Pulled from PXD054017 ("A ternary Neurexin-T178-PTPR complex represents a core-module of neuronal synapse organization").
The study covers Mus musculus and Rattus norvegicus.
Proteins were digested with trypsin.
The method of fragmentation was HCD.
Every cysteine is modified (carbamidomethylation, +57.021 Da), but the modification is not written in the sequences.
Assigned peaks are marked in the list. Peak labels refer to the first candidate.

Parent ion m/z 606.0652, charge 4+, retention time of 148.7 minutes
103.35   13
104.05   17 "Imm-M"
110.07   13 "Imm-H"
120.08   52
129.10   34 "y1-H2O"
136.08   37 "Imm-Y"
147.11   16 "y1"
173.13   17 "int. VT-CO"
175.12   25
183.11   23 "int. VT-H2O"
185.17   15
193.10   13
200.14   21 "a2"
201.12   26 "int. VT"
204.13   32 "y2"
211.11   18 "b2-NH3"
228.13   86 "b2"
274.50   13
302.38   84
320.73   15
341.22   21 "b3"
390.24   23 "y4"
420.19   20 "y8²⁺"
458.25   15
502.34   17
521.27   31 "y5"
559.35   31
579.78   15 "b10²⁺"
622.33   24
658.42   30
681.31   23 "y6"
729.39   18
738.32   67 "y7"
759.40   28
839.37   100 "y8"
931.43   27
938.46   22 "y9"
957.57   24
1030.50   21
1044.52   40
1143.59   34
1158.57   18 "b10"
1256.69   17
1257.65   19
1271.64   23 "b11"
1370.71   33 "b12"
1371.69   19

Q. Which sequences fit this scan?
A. LNLGDTMLHYLVLVTGCMSVGK (confidence 0.99)

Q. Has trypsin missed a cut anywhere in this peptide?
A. Missed sites: 0.

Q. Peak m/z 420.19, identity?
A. m/z 420.19: y8²⁺, the last 8 residues (TGCMSVGK), charge 2+.

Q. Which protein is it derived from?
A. Synaptojanin-1 (Synj1, Q8CHC4, Mus musculus), residues 68 to 89; it is shared, with other genes numbering 1.